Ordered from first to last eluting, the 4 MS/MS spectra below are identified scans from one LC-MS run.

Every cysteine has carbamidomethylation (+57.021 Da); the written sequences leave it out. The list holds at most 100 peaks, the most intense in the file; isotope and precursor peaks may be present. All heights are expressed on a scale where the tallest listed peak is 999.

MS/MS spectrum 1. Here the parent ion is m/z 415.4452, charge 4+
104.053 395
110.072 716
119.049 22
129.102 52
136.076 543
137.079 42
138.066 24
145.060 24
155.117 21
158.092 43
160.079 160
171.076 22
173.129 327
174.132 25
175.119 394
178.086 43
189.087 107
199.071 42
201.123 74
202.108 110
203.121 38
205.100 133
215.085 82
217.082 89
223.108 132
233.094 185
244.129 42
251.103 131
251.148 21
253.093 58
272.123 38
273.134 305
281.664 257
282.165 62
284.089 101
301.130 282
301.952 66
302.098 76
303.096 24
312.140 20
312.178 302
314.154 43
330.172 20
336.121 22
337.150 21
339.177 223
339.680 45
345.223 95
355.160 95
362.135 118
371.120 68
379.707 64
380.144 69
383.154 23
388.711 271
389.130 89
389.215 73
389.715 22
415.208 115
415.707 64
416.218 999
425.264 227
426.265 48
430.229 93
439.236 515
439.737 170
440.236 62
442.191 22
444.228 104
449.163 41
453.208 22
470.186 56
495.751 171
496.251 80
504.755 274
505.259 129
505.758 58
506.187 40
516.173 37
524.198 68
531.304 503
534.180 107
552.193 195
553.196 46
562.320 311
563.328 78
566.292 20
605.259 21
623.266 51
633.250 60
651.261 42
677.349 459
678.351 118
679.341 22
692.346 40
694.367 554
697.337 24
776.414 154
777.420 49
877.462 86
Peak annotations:
- 175.119: y1 +R
- 312.178: y2 +H
- 425.264: y3 +L
- 562.320: y4 +H
- 281.664: y4++
- 677.349: y5 +D
- 339.177: y5++
- 776.414: y6 +V
- 388.711: y6++
- 877.462: y7 +T
- 439.236: y7++
- 504.755: y8++ +M
- 251.103: b2 +YS
- 380.144: b3 +E
- 552.193: b5 +N[Deamidated]G
- 651.261: b6 +V
- 158.092: y1-NH3
- 330.172: y5-H2O++
- 379.707: y6-H2O++
- 430.229: y7-H2O++
- 495.751: y8-H2O++
- 233.094: b2-H2O
- 362.135: b3-H2O
- 534.180: b5-H2O
- 633.250: b6-H2O
- 223.108: a2
- 524.198: a5
- 623.266: a6
- 173.129: internal-TV-CO
- 189.087: internal-SE-CO
- 199.071: internal-SE-H2O
- 201.123: internal-TV
- 217.082: internal-SE
- 251.148: internal-HL
- 253.093: internal-DH
- 272.123: internal-N[Deamidated]GV
- 284.089: internal-EN[Deamidated]G-H2O
- 302.098: internal-EN[Deamidated]G
- 389.130: internal-SEN[Deamidated]G
- 453.208: internal-TVDH
- 104.053: Imm-M
- 110.072: Imm-H
- 136.076: Imm-Y
- 137.079: Imm-Y isotope
- 174.132: internal-TV-CO isotope
- 282.165: y4++ isotope
- 339.680: y5++ isotope
- 389.215: y6++ isotope
- 389.715: y6++ 2nd isotope
- 426.265: y3 isotope
- 439.737: y7++ isotope
- 440.236: y7++ 2nd isotope
- 496.251: y8-H2O++ isotope
- 505.259: y8++ isotope
- 505.758: y8++ 2nd isotope
- 553.196: b5 isotope
- 563.328: y4 isotope
- 678.351: y5 isotope
- 777.420: y6 isotope
Suggested sequence: YSEN[Deamidated]GVMTVDHLHR [highly likely, 95%]
Backbone bonds with an ion: 11 of 13
Order not fixed by the main ion series: Y1-S2, N4-G5

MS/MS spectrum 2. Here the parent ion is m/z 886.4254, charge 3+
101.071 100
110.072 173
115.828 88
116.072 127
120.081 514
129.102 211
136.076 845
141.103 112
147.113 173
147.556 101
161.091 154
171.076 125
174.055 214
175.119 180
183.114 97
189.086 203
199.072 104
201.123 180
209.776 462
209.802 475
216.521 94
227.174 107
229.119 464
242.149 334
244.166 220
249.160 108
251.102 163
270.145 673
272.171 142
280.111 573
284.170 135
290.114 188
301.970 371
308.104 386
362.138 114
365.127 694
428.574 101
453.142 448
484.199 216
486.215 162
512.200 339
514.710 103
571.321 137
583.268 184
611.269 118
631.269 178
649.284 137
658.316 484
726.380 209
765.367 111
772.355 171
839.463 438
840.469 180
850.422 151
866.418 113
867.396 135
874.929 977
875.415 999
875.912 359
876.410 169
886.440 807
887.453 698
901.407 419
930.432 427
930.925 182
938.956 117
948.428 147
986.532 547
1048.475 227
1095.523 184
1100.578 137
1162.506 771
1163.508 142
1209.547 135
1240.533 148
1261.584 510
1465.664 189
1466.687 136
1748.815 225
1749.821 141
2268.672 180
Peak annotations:
- 147.113: y1 +K
- 284.170: y2 +H
- 571.321: y5 +SSL
- 948.428: y8 +DDF
- 1095.523: y9 +F
- 1209.547: y10 +N
- 1748.815: y16
- 874.929: y16++
- 938.956: y17++ +Q
- 189.086: b2 +ST
- 129.102: y1-H2O
- 930.432: y8-H2O
- 866.418: y16-NH3++
- 171.076: b2-H2O
- 270.145: b3-H2O
- 486.215: b5-H2O
- 649.284: b6-H2O
- 161.091: a2
- 101.071: Imm-Q
- 110.072: Imm-H
- 120.081: Imm-F
- 136.076: Imm-Y
- 1749.821: y16 isotope
Suggested sequence: STVESYIQPGNTGLNFDDFSSLHK via the M+1 peak [highly likely, 90%]
Backbone bonds with an ion: 9 of 23
Order not fixed by the main ion series: S1-T2, V3-I7, P9-L14, D17-F19, S20-L22

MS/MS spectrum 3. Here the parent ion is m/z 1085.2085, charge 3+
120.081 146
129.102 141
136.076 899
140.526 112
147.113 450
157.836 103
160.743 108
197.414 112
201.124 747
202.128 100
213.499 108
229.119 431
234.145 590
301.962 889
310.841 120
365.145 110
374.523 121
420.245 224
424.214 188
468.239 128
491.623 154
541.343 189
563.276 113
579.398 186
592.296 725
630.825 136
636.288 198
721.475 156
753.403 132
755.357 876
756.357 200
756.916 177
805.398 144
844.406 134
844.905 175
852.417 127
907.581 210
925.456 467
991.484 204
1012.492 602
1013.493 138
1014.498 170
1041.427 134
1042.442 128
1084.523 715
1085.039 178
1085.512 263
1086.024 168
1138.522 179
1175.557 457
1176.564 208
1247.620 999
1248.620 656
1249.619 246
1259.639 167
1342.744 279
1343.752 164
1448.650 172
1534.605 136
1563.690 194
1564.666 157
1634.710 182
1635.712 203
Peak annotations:
- 147.113: y1 +K
- 234.145: y2 +S
- 420.245: y4 +SV
- 592.296: y6 +GD
- 755.357: y7 +Y
- 925.456: y9 +GI
- 1012.492: y10 +S
- 1175.557: y11 +Y
- 1448.650: y14 +GSE
- 1563.690: y15 +D
- 1634.710: y16 +A
- 579.398: b5
- 721.475: b7 +AA
- 907.581: b9 +SV
- 1342.744: b14
- 753.403: b15++ +Y
- 129.102: y1-H2O
- 365.145: internal-GSYG
- 136.076: Imm-Y
- 756.357: y7 isotope
- 1013.493: y10 isotope
- 1014.498: y10 2nd isotope
- 1176.564: y11 isotope
- 1343.752: b14 isotope
- 1635.712: y16 isotope
Suggested sequence: RPILVAASVGSYGAYLADGSEYSGIYGDSVSK via the M+1 peak [almost certain, 99%]
Backbone bonds with an ion: 16 of 31
Order not fixed by the main ion series: R1-V5, S8-V9, G10-A14, G19-E21, G24-I25, G27-D28, S29-V30

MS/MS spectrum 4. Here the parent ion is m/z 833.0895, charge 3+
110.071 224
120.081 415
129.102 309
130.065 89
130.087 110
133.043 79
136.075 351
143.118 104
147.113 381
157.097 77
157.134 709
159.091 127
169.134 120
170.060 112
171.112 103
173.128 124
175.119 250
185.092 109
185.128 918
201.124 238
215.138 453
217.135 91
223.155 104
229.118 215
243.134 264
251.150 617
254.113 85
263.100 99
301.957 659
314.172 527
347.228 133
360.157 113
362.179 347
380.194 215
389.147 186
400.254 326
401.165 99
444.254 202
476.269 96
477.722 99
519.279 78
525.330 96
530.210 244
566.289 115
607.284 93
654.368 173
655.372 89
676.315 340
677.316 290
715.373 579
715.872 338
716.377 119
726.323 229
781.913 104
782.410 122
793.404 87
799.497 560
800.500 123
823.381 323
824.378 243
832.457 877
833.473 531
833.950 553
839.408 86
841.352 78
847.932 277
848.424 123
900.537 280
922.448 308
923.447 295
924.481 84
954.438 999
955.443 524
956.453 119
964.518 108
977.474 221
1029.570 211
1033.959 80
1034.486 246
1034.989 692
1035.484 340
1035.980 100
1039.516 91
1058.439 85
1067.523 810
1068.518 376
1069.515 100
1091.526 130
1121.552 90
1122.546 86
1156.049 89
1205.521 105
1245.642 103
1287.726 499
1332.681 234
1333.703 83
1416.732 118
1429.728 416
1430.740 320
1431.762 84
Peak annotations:
- 147.113: y1 +K
- 347.228: y3 +SI
- 476.269: y4 +E
- 799.497: y7 +PLL
- 400.254: y7++
- 900.537: y8 +T
- 1029.570: y9 +E
- 1245.642: y11 +SE
- 1332.681: y12 +S
- 1429.728: y13 +P
- 715.373: y13++
- 251.150: b2 +IH
- 566.289: b5 +DSI
- 726.323: b6 +C
- 839.408: b7 +I
- 954.438: b8 +D
- 477.722: b8++
- 1067.523: b9 +I
- 129.102: y1-H2O
- 130.087: y1-NH3
- 223.155: a2
- 1039.516: a9
- 389.147: internal-CID
- 401.165: internal-PSSE
- 530.210: internal-PSSEE
- 110.071: Imm-H
- 133.043: Imm-C(cam)
- 715.872: y13++ isotope
- 716.377: y13++ 2nd isotope
- 800.500: y7 isotope
- 955.443: b8 isotope
- 956.453: b8 2nd isotope
- 1068.518: b9 isotope
- 1069.515: b9 2nd isotope
- 1430.740: y13 isotope
Suggested sequence: IHDSICIDIPSSEETPLLESIK via the M+1 peak [almost certain, 99%]
Backbone bonds with an ion: 14 of 21
Order not fixed by the main ion series: I1-H2, D3-I5, S12-E13, P16-L18, S20-I21

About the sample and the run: Sample source (organism): Arabidopsis thaliana. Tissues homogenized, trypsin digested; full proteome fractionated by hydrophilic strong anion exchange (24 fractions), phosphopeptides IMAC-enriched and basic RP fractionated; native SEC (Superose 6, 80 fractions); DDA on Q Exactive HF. Recorded for this sample: strain: Columbia-0; genotype: wild type. For digestion, trypsin was used. Acquisition details: instrument Q Exactive HF, fragmentation HCD.